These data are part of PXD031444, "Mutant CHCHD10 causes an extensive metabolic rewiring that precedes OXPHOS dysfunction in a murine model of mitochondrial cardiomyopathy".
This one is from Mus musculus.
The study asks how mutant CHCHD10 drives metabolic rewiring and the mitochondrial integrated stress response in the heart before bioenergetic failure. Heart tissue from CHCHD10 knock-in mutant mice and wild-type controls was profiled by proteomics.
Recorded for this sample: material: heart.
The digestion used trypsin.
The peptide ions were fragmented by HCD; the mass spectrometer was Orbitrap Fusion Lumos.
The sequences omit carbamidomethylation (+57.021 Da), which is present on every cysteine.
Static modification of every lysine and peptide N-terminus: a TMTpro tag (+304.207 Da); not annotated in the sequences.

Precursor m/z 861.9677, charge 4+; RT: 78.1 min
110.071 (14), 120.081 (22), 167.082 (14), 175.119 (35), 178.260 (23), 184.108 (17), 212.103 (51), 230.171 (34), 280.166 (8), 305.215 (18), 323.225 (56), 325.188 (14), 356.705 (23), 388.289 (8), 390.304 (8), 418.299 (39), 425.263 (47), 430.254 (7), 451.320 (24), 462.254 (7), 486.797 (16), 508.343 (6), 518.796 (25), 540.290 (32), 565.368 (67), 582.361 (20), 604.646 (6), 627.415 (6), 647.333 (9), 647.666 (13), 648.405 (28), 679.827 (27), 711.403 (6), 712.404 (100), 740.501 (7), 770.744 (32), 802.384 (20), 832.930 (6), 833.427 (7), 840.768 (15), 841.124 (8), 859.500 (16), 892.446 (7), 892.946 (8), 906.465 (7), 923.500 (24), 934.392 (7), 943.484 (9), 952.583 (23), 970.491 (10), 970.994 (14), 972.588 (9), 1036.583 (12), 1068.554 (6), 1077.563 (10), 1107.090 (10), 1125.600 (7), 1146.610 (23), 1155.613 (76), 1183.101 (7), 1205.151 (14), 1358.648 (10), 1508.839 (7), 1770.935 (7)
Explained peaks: [(175.119, "y1 +R"), (425.263, "y3 +IH"), (540.290, "y4 +D"), (802.384, "y6 +FD"), (1358.648, "y11"), (679.827, "y11++"), (1107.090, "y16++"), (1155.613, "y17++ +P"), (770.744, "y17+++"), (1205.151, "y18++ +V"), (418.299, "b1 +L"), (565.368, "b2 +F"), (712.404, "b3 +M(+15.99)"), (923.500, "b5 +PN"), (1036.583, "b6 +L"), (1146.610, "y17-H2O++"), (648.405, "b3-CH4SO"), (859.500, "b5-CH4SO"), (906.465, "b5-NH3"), (972.588, "b6-CH4SO"), (390.304, "a1"), (184.108, "PN-CO internal"), (212.103, "PN internal"), (325.188, "PNL internal"), (627.415, "PPK internal"), (740.501, "PPKI internal"), (952.583, "PPKIPD internal"), (110.071, "immonium H"), (120.081, "immonium F"), (305.215, "intact tag")]
Proposed sequence: LFM(+15.99)PNLVPPKIPDGERVDFDDIHR (90%)
Modified residues: oxidation on M3
Theoretical neutral mass: 3443.8521 Da
Cleavages seen: 12 of 23
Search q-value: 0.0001
From protein: Troponin T, cardiac muscle (Tnnt2, P50752)
Position in protein: 82-105
Organism: Mus musculus
Neutral mass: 3443.842 Da